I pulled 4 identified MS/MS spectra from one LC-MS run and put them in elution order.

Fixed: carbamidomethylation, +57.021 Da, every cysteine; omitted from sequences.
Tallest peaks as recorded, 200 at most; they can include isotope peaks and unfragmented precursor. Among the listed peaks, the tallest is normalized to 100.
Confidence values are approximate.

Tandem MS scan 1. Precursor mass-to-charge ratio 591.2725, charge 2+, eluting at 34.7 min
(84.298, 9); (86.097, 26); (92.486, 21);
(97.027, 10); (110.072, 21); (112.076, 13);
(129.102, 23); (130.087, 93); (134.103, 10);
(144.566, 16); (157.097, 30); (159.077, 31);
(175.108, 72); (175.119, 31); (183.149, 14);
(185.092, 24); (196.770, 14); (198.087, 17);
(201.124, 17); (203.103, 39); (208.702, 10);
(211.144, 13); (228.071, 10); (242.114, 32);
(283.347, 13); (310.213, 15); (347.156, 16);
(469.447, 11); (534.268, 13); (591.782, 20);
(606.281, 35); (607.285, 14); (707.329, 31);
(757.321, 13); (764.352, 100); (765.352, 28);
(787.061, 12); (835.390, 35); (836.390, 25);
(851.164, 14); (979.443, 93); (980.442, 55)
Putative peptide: TTGSAGTGGMWR (prob. 0.99)
Annotated peaks: 159.08 -> int TG, 175.11 -> a2+, 175.12 -> y1+, 185.09 -> b2-H2O+, 203.10 -> b2+, 242.11 -> b3-H2O+, 347.16 -> b4+, 606.28 -> y5+, 607.29 -> y5+ isotope, 707.33 -> y6+, 764.35 -> y7+, 765.35 -> y7+ isotope, 835.39 -> y8+, 836.39 -> y8+ isotope, 979.44 -> y10+, 980.44 -> y10+ isotope

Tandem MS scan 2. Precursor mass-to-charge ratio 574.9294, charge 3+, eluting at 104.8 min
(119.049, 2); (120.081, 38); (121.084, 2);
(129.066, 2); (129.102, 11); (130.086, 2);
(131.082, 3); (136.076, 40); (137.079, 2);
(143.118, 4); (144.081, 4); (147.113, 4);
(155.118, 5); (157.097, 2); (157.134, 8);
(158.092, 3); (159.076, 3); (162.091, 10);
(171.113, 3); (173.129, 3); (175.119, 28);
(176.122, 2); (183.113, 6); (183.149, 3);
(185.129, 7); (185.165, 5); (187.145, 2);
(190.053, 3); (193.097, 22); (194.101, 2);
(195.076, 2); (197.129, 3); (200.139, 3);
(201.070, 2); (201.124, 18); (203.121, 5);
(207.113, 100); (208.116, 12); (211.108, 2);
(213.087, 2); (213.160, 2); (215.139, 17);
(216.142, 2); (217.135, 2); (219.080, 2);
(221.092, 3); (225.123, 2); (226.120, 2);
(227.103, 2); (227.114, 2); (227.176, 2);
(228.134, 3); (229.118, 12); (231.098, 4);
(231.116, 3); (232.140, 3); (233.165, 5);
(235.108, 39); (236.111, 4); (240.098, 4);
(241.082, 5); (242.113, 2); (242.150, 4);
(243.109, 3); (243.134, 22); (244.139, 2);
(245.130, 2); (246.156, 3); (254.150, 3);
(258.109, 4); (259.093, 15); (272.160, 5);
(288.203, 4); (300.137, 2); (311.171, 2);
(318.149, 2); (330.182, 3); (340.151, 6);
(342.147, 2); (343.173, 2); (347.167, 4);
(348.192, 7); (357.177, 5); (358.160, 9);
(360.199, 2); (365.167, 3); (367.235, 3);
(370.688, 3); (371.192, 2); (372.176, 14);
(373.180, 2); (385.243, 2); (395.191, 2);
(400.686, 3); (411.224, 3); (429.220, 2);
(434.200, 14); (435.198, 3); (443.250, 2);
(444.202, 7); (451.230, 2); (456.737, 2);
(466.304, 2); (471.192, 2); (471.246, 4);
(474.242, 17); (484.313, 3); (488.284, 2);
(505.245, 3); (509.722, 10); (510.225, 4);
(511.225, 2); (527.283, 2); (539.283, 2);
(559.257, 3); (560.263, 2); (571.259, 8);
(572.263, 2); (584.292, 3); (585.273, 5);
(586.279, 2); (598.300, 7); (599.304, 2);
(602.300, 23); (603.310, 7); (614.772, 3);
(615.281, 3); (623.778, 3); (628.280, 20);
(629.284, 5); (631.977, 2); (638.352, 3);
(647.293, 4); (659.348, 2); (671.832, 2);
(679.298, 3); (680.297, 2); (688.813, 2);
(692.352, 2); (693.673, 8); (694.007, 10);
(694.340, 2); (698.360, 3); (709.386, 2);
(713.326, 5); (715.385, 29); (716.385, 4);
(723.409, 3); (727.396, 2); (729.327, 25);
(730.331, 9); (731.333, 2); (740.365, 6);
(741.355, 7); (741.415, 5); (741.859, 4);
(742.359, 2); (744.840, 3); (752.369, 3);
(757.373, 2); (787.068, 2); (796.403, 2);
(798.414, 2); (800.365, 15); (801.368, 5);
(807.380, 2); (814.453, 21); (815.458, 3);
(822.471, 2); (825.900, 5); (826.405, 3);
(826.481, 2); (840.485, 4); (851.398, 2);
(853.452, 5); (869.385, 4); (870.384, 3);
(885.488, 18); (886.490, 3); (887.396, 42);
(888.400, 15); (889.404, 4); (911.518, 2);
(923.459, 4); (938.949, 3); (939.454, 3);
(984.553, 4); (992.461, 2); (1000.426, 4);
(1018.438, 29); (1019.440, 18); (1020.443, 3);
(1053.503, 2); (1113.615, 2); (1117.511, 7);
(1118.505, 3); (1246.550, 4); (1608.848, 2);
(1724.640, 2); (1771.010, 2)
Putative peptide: SFLEEVMSATGHSGDR (prob. 0.99)
Annotated peaks: 120.08 -> immonium F, 121.08 -> immonium F isotope, 131.08 -> int SA-CO, 158.09 -> y1-NH3+, 159.08 -> int SA, 175.12 -> y1+, 176.12 -> y1+ isotope, 201.07 -> int MS-H2O, 201.12 -> int EV-CO, 203.12 -> int VM-CO, 207.11 -> a2+, 208.12 -> a2+ isotope, 211.11 -> int EV-H2O, 215.14 -> int LE-CO, 216.14 -> int LE-CO isotope, 219.08 -> int MS, 225.12 -> int LE-H2O, 229.12 -> int EV, 231.10 -> int EE-CO, 231.12 -> int VM, 235.11 -> b2+, 236.11 -> b2+ isotope, 241.08 -> int EE-H2O, 243.13 -> int LE, 244.14 -> int LE isotope, 259.09 -> int EE, 300.14 -> int VMS-H2O, 318.15 -> int VMS, 330.18 -> b3-H2O+, 340.15 -> int EEV-H2O, 347.17 -> y3+, 348.19 -> b3+, 358.16 -> int EEV, 365.17 -> y7++, 372.18 -> int LEE, 373.18 -> int LEE isotope, 400.69 -> y8++, 434.20 -> y4+, 444.20 -> y9++, 471.25 -> int LEEV, 509.72 -> y10++, 510.23 -> y10++ isotope, 559.26 -> y11++, 571.26 -> y5+, 572.26 -> y5+ isotope, 614.77 -> y12-H2O++, 623.78 -> y12++, 628.28 -> y6+, 629.28 -> y6+ isotope, 679.30 -> y13-H2O++, 688.81 -> b13++, 729.33 -> y7+, 730.33 -> y7+ isotope, 731.33 -> y7+ 2nd isotope, 744.84 -> y14++, 800.37 -> y8+, 801.37 -> y8+ isotope, 869.39 -> y9-H2O+, 870.38 -> y9-H2O+ isotope, 887.40 -> y9+, 888.40 -> y9+ isotope, 889.40 -> y9+ 2nd isotope, 1000.43 -> y10-H2O+, 1018.44 -> y10+, 1019.44 -> y10+ isotope, 1020.44 -> y10+ 2nd isotope, 1117.51 -> y11+, 1118.51 -> y11+ isotope, 1246.55 -> y12+
Probable co-eluting peptide: KQELEEILHDLEAR [z=3] - 246.16 -> y2+, 488.28 -> y4+, 603.31 -> y5+, 740.37 -> y6+, 757.37 -> b6+, 853.45 -> y7+

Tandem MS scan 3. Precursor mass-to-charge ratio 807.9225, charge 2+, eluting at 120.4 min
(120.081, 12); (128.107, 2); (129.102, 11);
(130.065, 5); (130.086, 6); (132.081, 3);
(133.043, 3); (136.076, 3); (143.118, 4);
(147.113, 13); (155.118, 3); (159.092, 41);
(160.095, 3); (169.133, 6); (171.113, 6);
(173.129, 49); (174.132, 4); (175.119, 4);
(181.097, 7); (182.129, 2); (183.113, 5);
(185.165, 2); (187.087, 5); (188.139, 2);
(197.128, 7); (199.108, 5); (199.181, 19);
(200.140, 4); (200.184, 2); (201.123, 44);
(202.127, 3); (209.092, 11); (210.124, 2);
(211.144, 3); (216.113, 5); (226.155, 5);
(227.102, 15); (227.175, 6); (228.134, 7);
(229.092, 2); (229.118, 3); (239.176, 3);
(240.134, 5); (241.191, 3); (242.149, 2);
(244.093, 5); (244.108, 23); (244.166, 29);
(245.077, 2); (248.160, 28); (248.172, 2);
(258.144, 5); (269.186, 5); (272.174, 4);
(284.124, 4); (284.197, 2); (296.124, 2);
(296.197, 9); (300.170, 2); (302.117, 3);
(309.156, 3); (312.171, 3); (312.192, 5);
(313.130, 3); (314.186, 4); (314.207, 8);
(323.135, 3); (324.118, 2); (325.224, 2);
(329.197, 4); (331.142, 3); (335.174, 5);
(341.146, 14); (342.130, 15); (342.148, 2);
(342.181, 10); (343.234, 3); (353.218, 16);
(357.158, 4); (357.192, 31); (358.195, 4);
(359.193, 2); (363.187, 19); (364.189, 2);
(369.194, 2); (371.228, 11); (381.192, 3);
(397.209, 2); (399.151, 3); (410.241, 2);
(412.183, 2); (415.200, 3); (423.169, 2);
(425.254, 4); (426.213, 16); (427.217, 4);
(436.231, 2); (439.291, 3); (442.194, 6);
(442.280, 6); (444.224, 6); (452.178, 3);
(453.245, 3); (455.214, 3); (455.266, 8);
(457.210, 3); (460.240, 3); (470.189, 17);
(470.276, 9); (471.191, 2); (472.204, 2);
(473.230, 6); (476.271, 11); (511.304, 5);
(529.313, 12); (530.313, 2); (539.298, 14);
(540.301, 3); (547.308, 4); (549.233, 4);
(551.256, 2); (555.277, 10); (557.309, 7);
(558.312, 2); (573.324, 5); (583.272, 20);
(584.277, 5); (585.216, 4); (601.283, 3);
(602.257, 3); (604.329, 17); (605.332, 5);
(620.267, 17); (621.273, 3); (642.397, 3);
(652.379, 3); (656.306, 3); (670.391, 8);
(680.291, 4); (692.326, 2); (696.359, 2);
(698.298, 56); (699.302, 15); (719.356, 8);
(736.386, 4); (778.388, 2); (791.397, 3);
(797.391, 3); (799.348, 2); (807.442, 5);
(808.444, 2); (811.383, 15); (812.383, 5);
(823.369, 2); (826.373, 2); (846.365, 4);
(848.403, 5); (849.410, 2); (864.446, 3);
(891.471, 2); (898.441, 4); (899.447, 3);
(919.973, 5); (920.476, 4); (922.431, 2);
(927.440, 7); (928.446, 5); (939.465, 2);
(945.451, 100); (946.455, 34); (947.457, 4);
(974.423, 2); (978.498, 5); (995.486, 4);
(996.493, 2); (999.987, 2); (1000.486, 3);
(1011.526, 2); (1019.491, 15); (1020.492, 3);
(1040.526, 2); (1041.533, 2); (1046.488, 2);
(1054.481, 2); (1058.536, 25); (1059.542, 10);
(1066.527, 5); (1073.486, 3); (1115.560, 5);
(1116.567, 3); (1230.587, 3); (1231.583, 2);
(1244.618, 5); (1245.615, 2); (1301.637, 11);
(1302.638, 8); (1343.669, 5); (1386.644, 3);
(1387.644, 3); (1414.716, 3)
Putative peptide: TGVLWIRDELCPR (prob. 0.90)
Annotated peaks: 133.04 -> immonium C(cam), 159.09 -> immonium W, 160.10 -> immonium W isotope, 175.12 -> y1+, 240.13 -> b3-H2O+, 258.14 -> b3+, 272.17 -> y2+, 343.23 -> a4+, 353.22 -> b4-H2O+, 371.23 -> b4+, 473.23 -> y7++, 529.31 -> a5+, 530.31 -> a5+ isotope, 539.30 -> b5-H2O+, 540.30 -> b5-H2O+ isotope, 557.31 -> b5+, 558.31 -> b5+ isotope, 642.40 -> a6+, 652.38 -> b6-H2O+, 670.39 -> b6+, 927.44 -> y7-H2O+, 928.45 -> y7-H2O+ isotope, 945.45 -> y7+, 946.46 -> y7+ isotope, 947.46 -> y7+ 2nd isotope, 1040.53 -> y8-H2O+, 1041.53 -> y8-H2O+ isotope, 1058.54 -> y8+, 1059.54 -> y8+ isotope, 1244.62 -> y9+, 1245.62 -> y9+ isotope, 1343.67 -> b11+
Probable co-eluting peptide: INPVCPADLVIDHSIQVDFNR [z=3] - 228.13 -> b2+, 436.23 -> y3+, 551.26 -> y4+, 778.39 -> y6+, 891.47 -> y7+, 978.50 -> y8+, 1115.56 -> y9+, 1230.59 -> y10+

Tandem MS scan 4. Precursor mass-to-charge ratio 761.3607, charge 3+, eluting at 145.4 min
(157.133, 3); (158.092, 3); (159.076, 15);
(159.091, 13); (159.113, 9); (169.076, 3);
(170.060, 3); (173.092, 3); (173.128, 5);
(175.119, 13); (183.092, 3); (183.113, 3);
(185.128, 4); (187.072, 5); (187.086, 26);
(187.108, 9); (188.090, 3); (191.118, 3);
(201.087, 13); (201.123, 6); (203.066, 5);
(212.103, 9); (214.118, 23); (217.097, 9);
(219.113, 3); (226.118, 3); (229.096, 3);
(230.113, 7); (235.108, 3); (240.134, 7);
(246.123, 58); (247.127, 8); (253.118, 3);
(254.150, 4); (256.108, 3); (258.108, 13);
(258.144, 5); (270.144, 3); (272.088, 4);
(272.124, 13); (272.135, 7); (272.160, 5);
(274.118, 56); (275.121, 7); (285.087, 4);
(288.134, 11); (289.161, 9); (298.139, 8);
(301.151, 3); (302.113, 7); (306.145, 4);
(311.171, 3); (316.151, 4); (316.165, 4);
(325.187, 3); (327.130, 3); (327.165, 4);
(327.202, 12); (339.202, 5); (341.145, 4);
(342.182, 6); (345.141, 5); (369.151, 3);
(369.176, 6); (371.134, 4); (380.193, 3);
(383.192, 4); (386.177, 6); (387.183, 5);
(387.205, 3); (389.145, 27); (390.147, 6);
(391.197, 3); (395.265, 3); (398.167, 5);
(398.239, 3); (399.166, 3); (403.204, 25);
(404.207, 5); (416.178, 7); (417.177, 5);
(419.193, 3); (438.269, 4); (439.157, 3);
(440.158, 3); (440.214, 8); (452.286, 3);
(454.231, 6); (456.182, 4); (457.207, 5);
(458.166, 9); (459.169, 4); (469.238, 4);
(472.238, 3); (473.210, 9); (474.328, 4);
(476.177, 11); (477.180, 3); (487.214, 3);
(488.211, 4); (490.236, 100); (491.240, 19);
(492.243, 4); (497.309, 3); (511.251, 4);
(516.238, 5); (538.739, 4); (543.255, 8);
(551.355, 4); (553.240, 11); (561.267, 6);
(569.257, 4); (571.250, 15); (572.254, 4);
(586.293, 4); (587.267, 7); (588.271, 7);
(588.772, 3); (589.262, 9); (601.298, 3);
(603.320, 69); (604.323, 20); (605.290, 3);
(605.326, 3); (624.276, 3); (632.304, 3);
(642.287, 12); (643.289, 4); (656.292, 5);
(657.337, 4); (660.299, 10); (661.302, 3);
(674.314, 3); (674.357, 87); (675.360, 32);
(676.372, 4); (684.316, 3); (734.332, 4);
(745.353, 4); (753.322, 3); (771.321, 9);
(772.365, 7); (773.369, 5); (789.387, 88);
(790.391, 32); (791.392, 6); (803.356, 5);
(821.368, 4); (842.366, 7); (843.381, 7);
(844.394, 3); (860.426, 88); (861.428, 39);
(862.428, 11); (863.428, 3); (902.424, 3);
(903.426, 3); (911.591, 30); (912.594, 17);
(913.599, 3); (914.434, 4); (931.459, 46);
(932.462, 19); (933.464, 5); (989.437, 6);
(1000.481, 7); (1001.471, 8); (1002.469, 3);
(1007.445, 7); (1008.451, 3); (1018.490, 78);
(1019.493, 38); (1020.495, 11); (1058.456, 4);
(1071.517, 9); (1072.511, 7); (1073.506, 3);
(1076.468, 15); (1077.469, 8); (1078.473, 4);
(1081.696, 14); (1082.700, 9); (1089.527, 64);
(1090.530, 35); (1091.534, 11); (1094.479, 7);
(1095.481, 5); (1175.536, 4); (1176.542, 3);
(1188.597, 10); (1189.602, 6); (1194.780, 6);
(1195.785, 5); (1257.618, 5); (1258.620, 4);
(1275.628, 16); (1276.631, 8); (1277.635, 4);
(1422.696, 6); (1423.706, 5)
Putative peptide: SWDSLAEAFSVASAADALSNNR (prob. 0.99)
Annotated peaks: 157.13 -> int LA-CO, 158.09 -> y1-NH3+, 159.08 -> int AS, 159.09 -> immonium W, 159.11 -> int SV-CO, 173.09 -> int AE-CO, 173.13 -> int SL-CO, 175.12 -> y1+, 183.11 -> int SL-H2O, 185.13 -> int LA, 187.07 -> int AD, 187.11 -> int SV, 191.12 -> int AF-CO, 201.09 -> int AE, 201.12 -> int SL, 203.07 -> int DS, 212.10 -> int ASA-H2O, 217.10 -> int FS-H2O, 219.11 -> int AF, 230.11 -> int ASA, 235.11 -> int FS, 240.13 -> int SVA-H2O, 246.12 -> a2+, 247.13 -> a2+ isotope, 254.15 -> int SLA-H2O, 256.11 -> b2-H2O+, 258.11 -> int AAD, 258.14 -> int SVA, 272.12 -> int AEA, 272.14 -> y2-NH3+, 272.16 -> int SLA, 274.12 -> b2+, 275.12 -> b2+ isotope, 288.13 -> int AFS-H2O, 289.16 -> y2+, 298.14 -> int DSL-H2O, 301.15 -> int ASAA, 302.11 -> int WD, 306.15 -> int AFS, 316.15 -> int DSL, 345.14 -> int SAAD, 371.13 -> b3-H2O+, 386.18 -> y3-NH3+, 389.15 -> b3+, 390.15 -> b3+ isotope, 403.20 -> y3+, 404.21 -> y3+ isotope, 419.19 -> int AEAF, 458.17 -> b4-H2O+, 459.17 -> b4-H2O+ isotope, 473.21 -> y4-NH3+, 476.18 -> b4+, 477.18 -> b4+ isotope, 490.24 -> y4+, 491.24 -> y4+ isotope, 492.24 -> y4+ 2nd isotope, 561.27 -> a5+, 571.25 -> b5-H2O+, 572.25 -> b5-H2O+ isotope, 586.29 -> y5-NH3+, 589.26 -> b5+, 603.32 -> y5+, 604.32 -> y5+ isotope, 605.33 -> y5+ 2nd isotope, 632.30 -> a6+, 642.29 -> b6-H2O+, 643.29 -> b6-H2O+ isotope, 657.34 -> y6-NH3+, 660.30 -> b6+, 661.30 -> b6+ isotope, 674.36 -> y6+, 675.36 -> y6+ isotope, 789.39 -> y7+, 790.39 -> y7+ isotope, 791.39 -> y7+ 2nd isotope, 842.37 -> b8-H2O+, 860.43 -> y8+, 861.43 -> y8+ isotope, 862.43 -> y8+ 2nd isotope, 863.43 -> y8+ 3rd isotope, 914.43 -> y9-NH3+, 931.46 -> y9+, 932.46 -> y9+ isotope, 933.46 -> y9+ 2nd isotope, 989.44 -> b9-H2O+, 1000.48 -> y10-H2O+, 1001.47 -> y10-NH3+, 1002.47 -> y10-NH3+ isotope, 1007.45 -> b9+, 1008.45 -> b9+ isotope, 1018.49 -> y10+, 1019.49 -> y10+ isotope, 1020.50 -> y10+ 2nd isotope, 1071.52 -> y11-H2O+, 1072.51 -> y11-H2O+ isotope, 1073.51 -> y11-H2O+ 2nd isotope, 1076.47 -> b10-H2O+, 1077.47 -> b10-H2O+ isotope, 1078.47 -> b10-H2O+ 2nd isotope, 1089.53 -> y11+, 1090.53 -> y11+ isotope, 1091.53 -> y11+ 2nd isotope, 1094.48 -> b10+, 1095.48 -> b10+ isotope, 1175.54 -> b11-H2O+, 1176.54 -> b11-H2O+ isotope, 1188.60 -> y12+, 1189.60 -> y12+ isotope, 1257.62 -> y13-H2O+, 1258.62 -> y13-H2O+ isotope, 1275.63 -> y13+, 1276.63 -> y13+ isotope, 1277.64 -> y13+ 2nd isotope, 1422.70 -> y14+, 1423.71 -> y14+ isotope

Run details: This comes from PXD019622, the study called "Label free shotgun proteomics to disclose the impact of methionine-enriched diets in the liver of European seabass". The biological source of the sample is Dicentrarchus labrax. European seabass juveniles were fed plant-based diets with four dietary methionine levels (0.77%, 1%, 1.36% and 1.66% w/w; 1% is the reference diet) for 85 days in triplicate tanks. Liver proteomes of three fish per tank (nine per diet) were compared by label-free shotgun proteomics to assess the hepatic response to methionine supplementation. Recorded for this sample: material: liver; time: 85 days of feeding. Protease for the digest: trypsin. Instrument of acquisition: Q Exactive.